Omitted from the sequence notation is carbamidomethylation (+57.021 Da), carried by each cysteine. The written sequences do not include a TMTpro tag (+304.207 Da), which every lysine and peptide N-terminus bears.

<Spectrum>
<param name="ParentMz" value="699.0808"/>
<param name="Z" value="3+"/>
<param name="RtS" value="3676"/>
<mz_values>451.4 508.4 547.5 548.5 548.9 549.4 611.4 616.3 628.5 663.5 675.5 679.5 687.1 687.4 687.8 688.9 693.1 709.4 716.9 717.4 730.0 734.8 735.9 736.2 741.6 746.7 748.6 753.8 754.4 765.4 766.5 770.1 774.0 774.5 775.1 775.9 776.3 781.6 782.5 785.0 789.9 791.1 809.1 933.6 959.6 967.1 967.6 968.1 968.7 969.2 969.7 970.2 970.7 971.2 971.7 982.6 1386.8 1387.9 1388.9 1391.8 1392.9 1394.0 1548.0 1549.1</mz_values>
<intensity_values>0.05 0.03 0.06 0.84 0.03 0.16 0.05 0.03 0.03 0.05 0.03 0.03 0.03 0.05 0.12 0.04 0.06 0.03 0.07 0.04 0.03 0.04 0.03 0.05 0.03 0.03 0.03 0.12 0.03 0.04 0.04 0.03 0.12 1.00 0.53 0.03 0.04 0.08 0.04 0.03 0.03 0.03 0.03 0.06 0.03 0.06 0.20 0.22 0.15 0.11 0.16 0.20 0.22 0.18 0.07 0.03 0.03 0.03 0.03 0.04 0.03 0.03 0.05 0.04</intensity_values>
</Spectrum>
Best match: SSSISSFKDPK
ID confidence: almost certain, 99%
Calculated monoisotopic mass: 2094.2143 Da
Precursor mass error: +3.0 ppm
Bond coverage: 5 of 10
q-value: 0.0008
Observed mass: 2094.221 Da
What each peak is:
m/z 548.5: y2
m/z 663.5: y3
m/z 809.1: y9 2+
m/z 679.5: b4
m/z 766.5: b5
m/z 716.9: b8 2+
m/z 1548.0: b9
m/z 774.5: b9 2+
m/z 1549.1: b9 M+1

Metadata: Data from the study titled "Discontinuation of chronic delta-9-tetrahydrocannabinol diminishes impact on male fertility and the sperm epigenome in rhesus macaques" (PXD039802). The sample was sourced from Macaca mulatta. Protease: trypsin. Which instrument? Orbitrap Fusion. Fragment masses are of low resolution, good to about 0.5 m/z.